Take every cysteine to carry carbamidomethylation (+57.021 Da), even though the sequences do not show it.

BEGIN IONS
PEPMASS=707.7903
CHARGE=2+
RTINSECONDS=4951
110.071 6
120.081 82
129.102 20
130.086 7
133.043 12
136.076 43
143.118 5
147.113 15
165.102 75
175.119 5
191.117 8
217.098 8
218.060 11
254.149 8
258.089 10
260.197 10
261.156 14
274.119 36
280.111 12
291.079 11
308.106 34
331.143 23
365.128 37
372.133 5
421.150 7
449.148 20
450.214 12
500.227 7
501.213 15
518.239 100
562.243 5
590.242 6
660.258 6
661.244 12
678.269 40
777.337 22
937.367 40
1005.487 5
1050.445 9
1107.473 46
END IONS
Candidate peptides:
#1 FCGLCVCPCNK [99%]
Calculated mass: 1413.5662 Da
Precursor mass error: -0.1 ppm
Bonds covered: 8 of 10
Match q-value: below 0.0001
Protein: Synaptosomal-associated protein 25 (Snap25, P60879)
Location: 84-94
Protein's organism: Mus musculus
Precursor neutral mass: 1413.566 Da
What each peak is:
* 120.081 = immonium F
* 129.102 = y1-H2O
* 130.086 = y1-NH3
* 133.043 = immonium C(cam)
* 147.113 = y1
* 218.060 = int(CG)
* 258.089 = int(CP)
* 261.156 = y2
* 280.111 = a2
* 308.106 = b2
* 331.143 = int(CGL)
* 365.128 = b3
* 372.133 = int(PCN)
* 500.227 = y4-H2O
* 501.213 = y4-NH3
* 518.239 = y4
* 661.244 = y5-NH3
* 678.269 = y5
* 777.337 = y6
* 937.367 = y7
* 1050.445 = y8
* 1107.473 = y9

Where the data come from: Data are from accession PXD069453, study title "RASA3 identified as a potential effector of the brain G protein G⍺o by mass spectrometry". The material is from Mus musculus. Sample details: material: whole brain lysate immunoprecipitate; treatment: anti-Gαo IP, GTPγS; dose: 100 µM nucleotide; extract: gel plug in-gel tryptic digest. Protease used: trypsin. Spectra from Q Exactive Plus.